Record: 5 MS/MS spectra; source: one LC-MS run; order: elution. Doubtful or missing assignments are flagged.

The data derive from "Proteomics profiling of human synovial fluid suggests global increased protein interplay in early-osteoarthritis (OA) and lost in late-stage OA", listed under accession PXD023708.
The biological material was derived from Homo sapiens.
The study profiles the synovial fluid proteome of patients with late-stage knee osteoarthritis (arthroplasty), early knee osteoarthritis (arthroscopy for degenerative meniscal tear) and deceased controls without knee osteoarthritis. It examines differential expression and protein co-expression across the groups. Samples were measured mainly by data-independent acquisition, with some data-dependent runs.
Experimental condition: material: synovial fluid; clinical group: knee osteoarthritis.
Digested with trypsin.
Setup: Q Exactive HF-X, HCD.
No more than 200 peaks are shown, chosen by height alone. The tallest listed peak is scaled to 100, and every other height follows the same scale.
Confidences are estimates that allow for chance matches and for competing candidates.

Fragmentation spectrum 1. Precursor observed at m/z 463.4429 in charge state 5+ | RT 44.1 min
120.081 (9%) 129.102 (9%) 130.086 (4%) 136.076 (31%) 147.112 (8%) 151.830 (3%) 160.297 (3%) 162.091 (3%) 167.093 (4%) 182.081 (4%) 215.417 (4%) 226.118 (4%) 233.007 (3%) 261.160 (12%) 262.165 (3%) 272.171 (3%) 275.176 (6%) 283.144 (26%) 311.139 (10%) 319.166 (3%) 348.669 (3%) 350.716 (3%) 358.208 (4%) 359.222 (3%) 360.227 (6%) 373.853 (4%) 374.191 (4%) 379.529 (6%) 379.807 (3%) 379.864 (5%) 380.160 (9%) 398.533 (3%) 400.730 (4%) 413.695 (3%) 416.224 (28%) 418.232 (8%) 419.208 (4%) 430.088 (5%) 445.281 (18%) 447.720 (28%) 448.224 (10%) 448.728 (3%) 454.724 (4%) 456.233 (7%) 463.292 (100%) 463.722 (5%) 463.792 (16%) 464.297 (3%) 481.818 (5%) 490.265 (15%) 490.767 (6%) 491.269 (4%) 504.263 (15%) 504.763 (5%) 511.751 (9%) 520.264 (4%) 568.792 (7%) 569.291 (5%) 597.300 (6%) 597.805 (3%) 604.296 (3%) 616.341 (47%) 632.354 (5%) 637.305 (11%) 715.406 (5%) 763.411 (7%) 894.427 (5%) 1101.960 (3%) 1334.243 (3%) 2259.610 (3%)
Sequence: KAEEEHLGILGPQLH(cam)ADVGDK
Est. probability: 0.70
Other contenders: something else, probability 0.30
Assignments:
147.112  y1
319.166  y3
418.232  y4
604.296  y6
456.233  y8^2+
520.264  y9^2+
568.792  y10^2+
379.529  y10^3+
597.300  y11^2+
398.533  y11^3+
419.208  b7^2+
894.427  b8
447.720  b8^2+
504.263  b9^2+
129.102  y1-H2O
130.086  y1-NH3
511.751  y9-NH3^2+
379.864  y10^3+ M+1
448.224  b8^2+ M+1
448.728  b8^2+ M+2
504.763  b9^2+ M+1
569.291  y10^2+ M+1
597.805  y11^2+ M+1

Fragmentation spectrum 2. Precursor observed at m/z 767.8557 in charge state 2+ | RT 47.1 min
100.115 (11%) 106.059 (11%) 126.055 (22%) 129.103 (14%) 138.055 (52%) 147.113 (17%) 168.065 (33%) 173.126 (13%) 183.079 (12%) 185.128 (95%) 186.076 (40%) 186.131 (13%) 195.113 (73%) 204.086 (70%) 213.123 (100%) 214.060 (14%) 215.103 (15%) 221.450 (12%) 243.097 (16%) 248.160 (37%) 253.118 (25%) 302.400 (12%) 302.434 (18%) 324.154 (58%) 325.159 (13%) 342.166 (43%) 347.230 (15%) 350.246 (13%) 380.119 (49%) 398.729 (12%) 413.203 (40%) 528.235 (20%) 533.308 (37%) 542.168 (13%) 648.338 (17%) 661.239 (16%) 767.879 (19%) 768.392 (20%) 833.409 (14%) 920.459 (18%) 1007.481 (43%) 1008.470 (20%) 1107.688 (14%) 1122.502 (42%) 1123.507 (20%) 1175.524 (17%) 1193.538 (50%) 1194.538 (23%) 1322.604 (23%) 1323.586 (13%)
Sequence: (+26)-VSEADSSNADWVTK
Est. probability: 0.90
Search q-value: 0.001
Protein match: Complement factor B (CFB, P00751)
Order not shown by the fragments: V1-S2, N8-A9
Assignments:
147.113  y1
248.160  y2
347.230  y3
533.308  y4
648.338  y5
833.409  y7
920.459  y8
1007.481  y9
1122.502  y10
1193.538  y11
1322.604  y12
213.123  b2
342.166  b3
413.203  b4
528.235  b5
129.103  y1-H2O
1175.524  y11-H2O
195.113  b2-H2O
324.154  b3-H2O
185.128  a2
186.131  a2 M+1
325.159  b3-H2O M+1
1123.507  y10 M+1
1194.538  y11 M+1

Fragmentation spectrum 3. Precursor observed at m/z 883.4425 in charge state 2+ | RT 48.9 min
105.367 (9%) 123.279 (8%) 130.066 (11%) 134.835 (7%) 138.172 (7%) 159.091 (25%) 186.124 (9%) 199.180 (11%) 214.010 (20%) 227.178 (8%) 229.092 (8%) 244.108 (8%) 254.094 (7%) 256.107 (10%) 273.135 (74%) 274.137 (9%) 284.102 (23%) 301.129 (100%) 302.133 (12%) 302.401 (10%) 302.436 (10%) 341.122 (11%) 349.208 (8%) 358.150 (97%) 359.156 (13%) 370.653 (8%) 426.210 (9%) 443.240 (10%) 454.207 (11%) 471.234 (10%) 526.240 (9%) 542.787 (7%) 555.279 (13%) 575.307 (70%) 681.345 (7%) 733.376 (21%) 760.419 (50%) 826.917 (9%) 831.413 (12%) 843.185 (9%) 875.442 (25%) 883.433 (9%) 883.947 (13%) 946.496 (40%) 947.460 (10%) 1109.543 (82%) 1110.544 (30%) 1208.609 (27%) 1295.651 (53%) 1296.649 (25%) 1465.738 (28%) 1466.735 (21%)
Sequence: NWGLSVYADK(cam)PETTK
Est. probability: 0.75
Other contenders: something else, probability 0.25
Assignments:
349.208  y3
575.307  y5
760.419  y6
875.442  y7
946.496  y8
1109.543  y9
555.279  y9^2+
1208.609  y10
1295.651  y11
1465.738  y13
733.376  y13^2+
301.129  b2
358.150  b3
471.234  b4
284.102  b2-NH3
341.122  b3-NH3
454.207  b4-NH3
273.135  a2
443.240  a4
244.108  int(WG)
159.091  Imm-W
274.137  a2 M+1
302.133  b2 M+1
359.156  b3 M+1
1110.544  y9 M+1
1296.649  y11 M+1
1466.735  y13 M+1

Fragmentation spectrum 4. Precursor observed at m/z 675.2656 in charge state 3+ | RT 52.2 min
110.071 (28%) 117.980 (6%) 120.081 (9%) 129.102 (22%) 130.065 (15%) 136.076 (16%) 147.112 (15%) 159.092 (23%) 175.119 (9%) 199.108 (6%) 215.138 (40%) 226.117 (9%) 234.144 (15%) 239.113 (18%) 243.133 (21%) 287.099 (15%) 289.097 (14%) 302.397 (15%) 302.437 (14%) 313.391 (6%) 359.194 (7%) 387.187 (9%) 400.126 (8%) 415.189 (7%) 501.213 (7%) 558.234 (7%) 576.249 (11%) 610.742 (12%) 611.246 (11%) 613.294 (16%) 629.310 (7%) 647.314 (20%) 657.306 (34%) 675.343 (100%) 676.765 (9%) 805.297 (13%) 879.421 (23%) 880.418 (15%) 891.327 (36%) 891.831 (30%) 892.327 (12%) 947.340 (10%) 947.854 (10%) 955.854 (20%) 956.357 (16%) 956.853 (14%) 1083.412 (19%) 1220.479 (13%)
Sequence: IEGDEEMHC(cam)SD(-h2o)DGFWSK
Est. probability: 0.15
Other contenders: IEGDEEMHC(cam)SDD(-h2o)GFWSK, probability 0.15; IEGDEEMHC(cam)S(-h2o)DDGFWSK, probability 0.10; something else, probability 0.60
These differ only in where the modification sits.
Assignments (first sequence):
147.112  y1
234.144  y2
1083.412  y9
1220.479  y10
610.742  y10^2+
805.297  y13^2+
891.327  y15^2+
955.854  y16^2+
243.133  b2
415.189  b4
129.102  y1-H2O
947.340  y16-NH3^2+
215.138  a2
387.187  a4
110.071  Imm-H
120.081  Imm-F
159.092  Imm-W
611.246  y10^2+ M+1
891.831  y15^2+ M+1
892.327  y15^2+ M+2
956.357  y16^2+ M+1
956.853  y16^2+ M+2

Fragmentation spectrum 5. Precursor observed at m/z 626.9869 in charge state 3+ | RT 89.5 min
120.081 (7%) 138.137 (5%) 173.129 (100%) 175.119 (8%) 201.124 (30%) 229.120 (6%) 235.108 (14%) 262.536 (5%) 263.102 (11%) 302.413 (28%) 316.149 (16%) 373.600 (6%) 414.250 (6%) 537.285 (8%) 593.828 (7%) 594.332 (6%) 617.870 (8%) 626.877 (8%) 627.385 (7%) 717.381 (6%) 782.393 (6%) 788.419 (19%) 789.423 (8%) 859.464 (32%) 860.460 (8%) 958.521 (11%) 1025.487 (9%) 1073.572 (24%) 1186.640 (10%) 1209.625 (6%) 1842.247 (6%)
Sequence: SLDFTELDVAAEK(cam)IDR
Est. probability: 0.60
Other contenders: SLDFTELDVAAE(cam)KIDR, probability 0.05; SLDFTELDVAAEKID(cam)R, probability 0.05; something else, probability 0.30
These differ only in where the modification sits.
Assignments (first sequence):
175.119  y1
717.381  y5
788.419  y6
859.464  y7
958.521  y8
1073.572  y9
537.285  y9^2+
1186.640  y10
593.828  y10^2+
782.393  y13^2+
201.124  b2
316.149  b3
173.129  a2
229.120  int(LD)
235.108  int(DF-CO)
263.102  int(DF)
120.081  Imm-F
594.332  y10^2+ M+1
789.423  y6 M+1
860.460  y7 M+1